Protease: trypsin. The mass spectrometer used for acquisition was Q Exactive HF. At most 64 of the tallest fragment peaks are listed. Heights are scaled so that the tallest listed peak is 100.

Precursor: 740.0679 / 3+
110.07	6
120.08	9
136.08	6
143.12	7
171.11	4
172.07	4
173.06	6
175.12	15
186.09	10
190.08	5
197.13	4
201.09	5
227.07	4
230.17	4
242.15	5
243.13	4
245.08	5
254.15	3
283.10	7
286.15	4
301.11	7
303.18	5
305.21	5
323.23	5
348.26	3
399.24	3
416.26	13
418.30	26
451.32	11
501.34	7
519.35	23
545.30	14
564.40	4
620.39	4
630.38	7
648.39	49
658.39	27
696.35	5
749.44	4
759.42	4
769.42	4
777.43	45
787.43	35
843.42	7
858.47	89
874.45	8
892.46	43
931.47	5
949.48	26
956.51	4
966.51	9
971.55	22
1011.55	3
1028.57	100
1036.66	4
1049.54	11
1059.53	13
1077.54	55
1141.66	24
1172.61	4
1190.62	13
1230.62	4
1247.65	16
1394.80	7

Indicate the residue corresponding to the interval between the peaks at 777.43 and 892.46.
The gap amounts to 115.03; the matching residue is aspartate (D) at residue mass 115.03.

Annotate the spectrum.
int(LG-28) 143.12 | int(LG) 171.11 | int(DG) 173.06 | y1 175.12 | int(GQ) 186.09 | int(AE) 201.09 | int(ED-18) 227.07 | int(QL) 242.15 | int(EL) 243.13 | int(ED) 245.08 | y2-17 286.15 | int(DGQ) 301.11 | y2 303.18 | cleaved tag 305.21 | y3-17 399.24 | y3 416.26 | b1 418.30 | b2-18 501.34 | b2 519.35 | y4 545.30 | a3 620.39 | b3-18 630.38 | b3 648.39 | y5 658.39 | a4 749.44 | b4-18 759.42 | y6-18 769.42 | b4 777.43 | y6 787.43 | y7 858.47 | b5-18 874.45 | b5 892.46 | b6-18 931.47 | b6 949.48 | y8 971.55 | y9-17 1011.55 | y9 1028.57 | a7 1049.54 | b7-18 1059.53 | b7 1077.54 | y10 1141.66 | b8-18 1172.61 | b8 1190.62 | b9-17 1230.62 | b9 1247.65

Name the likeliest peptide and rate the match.
1) [+304.2071]-LTEEDGQLGIAELELQR (99%)

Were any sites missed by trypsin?
No missed cleavages.

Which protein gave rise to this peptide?
Ribosomal protein S6 kinase related (Bltp2, F1LSX1), residues 1920 to 1936 (other genes whose proteins hold it: 2).

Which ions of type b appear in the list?
b1, b2, b3, b4, b5, b6, b7, b8 and b9.